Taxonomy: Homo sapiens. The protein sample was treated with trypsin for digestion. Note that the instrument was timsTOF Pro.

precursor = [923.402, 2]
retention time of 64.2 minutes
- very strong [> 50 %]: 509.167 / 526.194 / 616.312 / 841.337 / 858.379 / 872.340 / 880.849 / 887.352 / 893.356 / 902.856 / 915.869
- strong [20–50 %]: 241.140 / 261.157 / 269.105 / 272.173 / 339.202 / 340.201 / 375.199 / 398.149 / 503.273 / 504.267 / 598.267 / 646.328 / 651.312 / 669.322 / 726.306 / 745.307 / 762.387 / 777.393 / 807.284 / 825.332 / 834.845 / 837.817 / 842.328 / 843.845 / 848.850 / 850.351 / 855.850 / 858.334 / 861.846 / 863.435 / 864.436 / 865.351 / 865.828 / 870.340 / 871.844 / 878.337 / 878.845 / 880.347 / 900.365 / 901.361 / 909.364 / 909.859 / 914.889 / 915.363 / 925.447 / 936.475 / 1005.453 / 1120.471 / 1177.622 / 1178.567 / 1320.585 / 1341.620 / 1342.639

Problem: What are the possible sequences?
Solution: MHESLM[Oxidation]LFDSIC[Trioxidation]NNK
ID confidence: 90%
Runners-up: nothing close

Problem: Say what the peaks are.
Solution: y2 at 261.16, b2 at 269.11, y3 at 375.20, b3 at 398.15, y4-NH3 at 509.17, y4 at 526.19, b5 at 598.27, y6 at 726.31, b6 at 745.31, y7 at 841.34, b14²⁺ at 850.35, b7 at 858.38, prec-NH3²⁺ at 914.89, b8 at 1005.45, b9 at 1120.47, b11 at 1320.59

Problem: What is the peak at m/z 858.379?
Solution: mz=858.379; ion=b7; description=the first 7 residues (MHESLML), charge 1+